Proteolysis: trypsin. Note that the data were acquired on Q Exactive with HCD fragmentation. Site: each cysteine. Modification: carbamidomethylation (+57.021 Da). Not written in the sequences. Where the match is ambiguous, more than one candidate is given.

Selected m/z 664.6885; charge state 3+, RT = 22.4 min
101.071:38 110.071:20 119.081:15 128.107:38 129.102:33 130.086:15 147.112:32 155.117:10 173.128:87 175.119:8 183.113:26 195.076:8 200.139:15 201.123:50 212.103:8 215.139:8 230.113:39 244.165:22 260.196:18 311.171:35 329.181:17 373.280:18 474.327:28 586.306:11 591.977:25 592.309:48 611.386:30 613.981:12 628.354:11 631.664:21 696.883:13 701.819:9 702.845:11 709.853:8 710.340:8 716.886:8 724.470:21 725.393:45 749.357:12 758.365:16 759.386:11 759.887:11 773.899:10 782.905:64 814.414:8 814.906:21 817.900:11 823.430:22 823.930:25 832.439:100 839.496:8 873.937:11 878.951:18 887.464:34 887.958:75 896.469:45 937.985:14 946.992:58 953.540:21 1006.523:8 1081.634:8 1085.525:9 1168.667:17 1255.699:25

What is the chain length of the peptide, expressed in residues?
18 amino acid residues.

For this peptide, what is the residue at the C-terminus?
That is lysine (K).

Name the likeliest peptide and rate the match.
VTQVDGHSSKNDIHTLLK (confidence 99%)

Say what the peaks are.
- 101.07: immonium Q
- 110.07: immonium H
- 129.10: y1-H2O
- 130.09: y1-NH3
- 147.11: y1
- 173.13: a2
- 183.11: b2-H2O
- 201.12: b2
- 212.10: int TQ-H2O
- 215.14: int TL
- 230.11: int TQ
- 260.20: y2
- 311.17: b3-H2O
- 329.18: b3
- 373.28: y3
- 474.33: y4
- 611.39: y5
- 628.35: y11++
- 631.66: y17+++
- 696.88: y12++
- 716.89: y13-NH3++
- 724.47: y6
- 725.39: y13++
- 773.90: y14-H2O++
- 782.91: y14++
- 823.43: y15-H2O++
- 823.93: y15-NH3++
- 832.44: y15++
- 839.50: y7
- 887.46: y16-H2O++
- 887.96: y16-NH3++
- 896.47: y16++
- 937.99: y17-H2O++
- 946.99: y17++
- 953.54: y8
- 1081.63: y9
- 1168.67: y10
- 1255.70: y11